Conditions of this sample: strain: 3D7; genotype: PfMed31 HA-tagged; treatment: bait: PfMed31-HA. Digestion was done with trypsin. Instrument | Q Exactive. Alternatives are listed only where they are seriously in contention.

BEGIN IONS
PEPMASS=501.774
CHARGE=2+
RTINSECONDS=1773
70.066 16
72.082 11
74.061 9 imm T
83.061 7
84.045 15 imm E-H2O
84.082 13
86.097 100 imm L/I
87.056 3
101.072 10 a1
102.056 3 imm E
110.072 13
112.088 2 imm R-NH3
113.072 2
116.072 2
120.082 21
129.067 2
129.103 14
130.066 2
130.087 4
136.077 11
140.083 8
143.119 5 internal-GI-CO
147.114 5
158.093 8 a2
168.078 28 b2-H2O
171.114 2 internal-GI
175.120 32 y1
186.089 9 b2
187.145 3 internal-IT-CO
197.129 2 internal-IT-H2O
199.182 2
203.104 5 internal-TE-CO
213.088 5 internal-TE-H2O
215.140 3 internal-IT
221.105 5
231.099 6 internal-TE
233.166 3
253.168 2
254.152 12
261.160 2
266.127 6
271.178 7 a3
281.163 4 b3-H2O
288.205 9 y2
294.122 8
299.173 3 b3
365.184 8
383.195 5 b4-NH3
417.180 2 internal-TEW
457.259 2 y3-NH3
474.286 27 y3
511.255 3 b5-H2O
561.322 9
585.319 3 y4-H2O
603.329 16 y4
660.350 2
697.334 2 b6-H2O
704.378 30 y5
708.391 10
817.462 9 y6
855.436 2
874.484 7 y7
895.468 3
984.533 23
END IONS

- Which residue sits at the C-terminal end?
  Arginine, symbol R.

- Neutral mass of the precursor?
  Taking the proton mass 1.00728 off the m/z and then multiplying by 2 gives 1001.533 Da.

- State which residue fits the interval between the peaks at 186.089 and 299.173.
  The interval measures 113.084 and matches leucine or isoleucine (L/I), residue mass 113.084.

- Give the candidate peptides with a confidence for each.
  QGITEWIR
Confidence: 0.99

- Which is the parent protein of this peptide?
  Citrate/oxoglutarate carrier protein, putative (PF3D7_1223800, Q8I5H9), residues 160 to 167.

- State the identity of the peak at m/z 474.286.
  Identity of m/z 474.286: y3 - the last 3 residues (WIR), charge 1+.

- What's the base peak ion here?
  Identity of m/z 86.097: imm L/I - the immonium ion of leucine or isoleucine.

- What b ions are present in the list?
  b2 and b3.